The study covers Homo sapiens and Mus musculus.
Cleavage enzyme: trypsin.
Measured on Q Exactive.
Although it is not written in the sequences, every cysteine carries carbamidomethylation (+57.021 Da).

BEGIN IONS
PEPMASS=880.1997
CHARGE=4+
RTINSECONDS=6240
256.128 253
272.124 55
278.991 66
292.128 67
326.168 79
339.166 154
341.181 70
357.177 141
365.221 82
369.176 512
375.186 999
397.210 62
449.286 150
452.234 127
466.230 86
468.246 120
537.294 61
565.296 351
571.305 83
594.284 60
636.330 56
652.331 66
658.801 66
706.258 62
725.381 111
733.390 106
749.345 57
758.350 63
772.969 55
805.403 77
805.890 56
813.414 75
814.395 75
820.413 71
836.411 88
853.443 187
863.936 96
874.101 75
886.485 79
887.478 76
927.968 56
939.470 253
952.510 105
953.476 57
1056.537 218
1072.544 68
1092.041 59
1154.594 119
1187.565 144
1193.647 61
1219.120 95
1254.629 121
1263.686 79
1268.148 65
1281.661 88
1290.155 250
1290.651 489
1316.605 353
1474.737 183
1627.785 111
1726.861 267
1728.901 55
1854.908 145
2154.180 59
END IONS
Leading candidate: VLVHPPQDGEDEPTLVQKEPVEAAPAAEPVPAST
Assignment confidence: 90%
Modified residues: none
Error: +2.1 ppm
Intensity explained: 71%
Observed mass: 3516.770 Da
Order not shown by the fragments: V1-H4, P5-D8, G9-E10, P13-L15, K18-E19, P20-V21, P25-E28, P29-V30, P31-T34
Marked peaks:
256.128 internal-PAS
272.124 internal-EAA
326.168 internal-EPV
357.177 y4-H2O
369.176 internal-EAAP
375.186 y4
449.286 b4
466.230 internal-PAAEP
468.246 internal-PVEAA
565.296 internal-PVEAAP
571.305 y6
594.284 b11 2+
658.801 b12 2+
749.345 b14-NH3 2+
805.403 b15-H2O 2+
805.890 b15-NH3 2+
814.395 b15 2+
863.936 b16 2+
886.485 b8
927.968 b17 2+
939.470 y10
1056.537 b19 2+
1072.544 b10
1154.594 b21 2+
1187.565 b11
1219.120 b22 2+
1254.629 b23 2+
1281.661 b24-NH3 2+
1290.155 b24 2+
1290.651 b24 2+ isotope
1316.605 b12
1627.785 b15
1726.861 b16
1854.908 b17